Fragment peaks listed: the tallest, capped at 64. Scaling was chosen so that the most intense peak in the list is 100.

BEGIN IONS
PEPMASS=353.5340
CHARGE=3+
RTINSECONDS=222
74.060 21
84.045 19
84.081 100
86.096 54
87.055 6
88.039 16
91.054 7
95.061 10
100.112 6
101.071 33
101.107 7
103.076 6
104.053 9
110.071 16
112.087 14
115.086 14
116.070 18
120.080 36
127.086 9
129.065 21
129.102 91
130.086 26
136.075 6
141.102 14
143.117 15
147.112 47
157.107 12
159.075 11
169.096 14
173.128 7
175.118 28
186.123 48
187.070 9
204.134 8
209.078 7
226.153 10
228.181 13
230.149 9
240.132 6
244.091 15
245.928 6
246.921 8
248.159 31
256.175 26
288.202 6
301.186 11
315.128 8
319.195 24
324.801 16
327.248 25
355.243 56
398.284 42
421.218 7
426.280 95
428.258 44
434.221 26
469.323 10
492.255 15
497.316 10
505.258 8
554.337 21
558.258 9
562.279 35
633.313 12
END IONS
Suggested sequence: RVVAAGADATK (prob. 0.99)
Error: -7.4 ppm | Intensity explained: 68% | Protein: CBS domain-containing protein (NITMOv2_1775, A0A0K2GB69) | Protein positions: 58-68 | Organism: Nitrospira moscoviensis | Observed mass: 1057.580 Da
Fragment matches: y1^2 74.060, Imm-K-NH3 84.081, Imm-D 88.039, internal AG-CO 101.071, Imm-K 101.107, Imm-R-NH3 112.087, y2-NH3^2 116.070, b2-NH3^2 120.080, internal AG 129.065, y1-H2O 129.102, y1-NH3 130.086, y1 147.112, internal AD-CO 159.075, internal AD 187.070, a2 228.181, y2-H2O 230.149, internal GAD 244.091, y2 248.159, b2 256.175, y3-H2O 301.186, internal AGAD 315.128, y3 319.195, a3 327.248, b3 355.243, a4 398.284, b4 426.280, y4 434.221, a5 469.323, b5 497.316, y5 505.258, b6 554.337, y6 562.279, y7 633.313

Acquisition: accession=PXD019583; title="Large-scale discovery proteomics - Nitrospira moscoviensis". Species: Nitrospira moscoviensis. Conditions of this sample: run type: fraction series; strain: M-1; genome: NZ_CP011801.1; material: cells; medium: NOB mineral salts medium with nitrite; setting: membrane bioreactor, steady state; extract: soluble protein fraction, high pH reversed-phase fractionated; fraction: high pH fraction 2. Protein digestion was performed with trypsin. Spectrometer: Q Exactive.